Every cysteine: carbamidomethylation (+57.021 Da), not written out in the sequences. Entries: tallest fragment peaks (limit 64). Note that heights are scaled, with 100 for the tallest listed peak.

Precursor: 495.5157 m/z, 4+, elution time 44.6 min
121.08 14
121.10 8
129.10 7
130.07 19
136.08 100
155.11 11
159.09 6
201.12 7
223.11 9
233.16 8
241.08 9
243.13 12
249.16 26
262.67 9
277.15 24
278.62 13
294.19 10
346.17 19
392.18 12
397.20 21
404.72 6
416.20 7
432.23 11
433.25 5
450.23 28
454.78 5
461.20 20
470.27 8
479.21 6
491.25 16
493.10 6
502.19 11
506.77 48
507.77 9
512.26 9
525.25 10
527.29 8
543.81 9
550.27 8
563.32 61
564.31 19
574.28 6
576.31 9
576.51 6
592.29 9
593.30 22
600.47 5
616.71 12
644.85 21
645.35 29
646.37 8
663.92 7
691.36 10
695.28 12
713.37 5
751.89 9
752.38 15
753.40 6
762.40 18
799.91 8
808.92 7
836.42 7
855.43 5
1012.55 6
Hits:
1. LSYLDVYLIHWPQGFK (prob. 99%)
Mods: none
Calculated monoisotopic mass: 1978.0353 Da
Intensity explained: 50%
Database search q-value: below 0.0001
Precursor neutral mass: 1978.034 Da
Peak identities:
121.08 14 unassigned
121.10 8 unassigned
129.10 7 unassigned
130.07 19 unassigned
136.08 100 imm(Y)
155.11 11 unassigned
159.09 6 imm(W)
201.12 7 b2
223.11 9 unassigned
233.16 8 unassigned
241.08 9 unassigned
243.13 12 unassigned
249.16 26 unassigned
262.67 9 unassigned
277.15 24 y2-NH3
278.62 13 unassigned
294.19 10 y2
346.17 19 b3-H2O
392.18 12 unassigned
397.20 21 unassigned
404.72 6 unassigned
416.20 7 unassigned
432.23 11 unassigned
433.25 5 unassigned
450.23 28 y7^2
454.78 5 unassigned
461.20 20 unassigned
470.27 8 unassigned
479.21 6 unassigned
491.25 16 int. YLDV
493.10 6 unassigned
502.19 11 unassigned
506.77 48 y8^2
507.77 9 unassigned
512.26 9 unassigned
525.25 10 unassigned
527.29 8 unassigned
543.81 9 unassigned
550.27 8 unassigned
563.32 61 y9^2
564.31 19 unassigned
574.28 6 b5-H2O
576.31 9 y5
576.51 6 unassigned
592.29 9 b5
593.30 22 unassigned
600.47 5 unassigned
616.71 12 unassigned
644.85 21 y10^2
645.35 29 y10^2 13C
646.37 8 unassigned
663.92 7 unassigned
691.36 10 b6
695.28 12 unassigned
713.37 5 unassigned
751.89 9 y12^2
752.38 15 unassigned
753.40 6 unassigned
762.40 18 y6
799.91 8 y13-NH3^2
808.92 7 unassigned
836.42 7 b7-H2O
855.43 5 unassigned
1012.55 6 y8

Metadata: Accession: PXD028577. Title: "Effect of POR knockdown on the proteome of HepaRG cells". Sample: Homo sapiens. The sample: strain: HepaRG; material: differentiated HepaRG cells. Enzyme used for proteolysis: trypsin. Analysis was carried out on 6550 iFunnel Q-TOF LC/MS.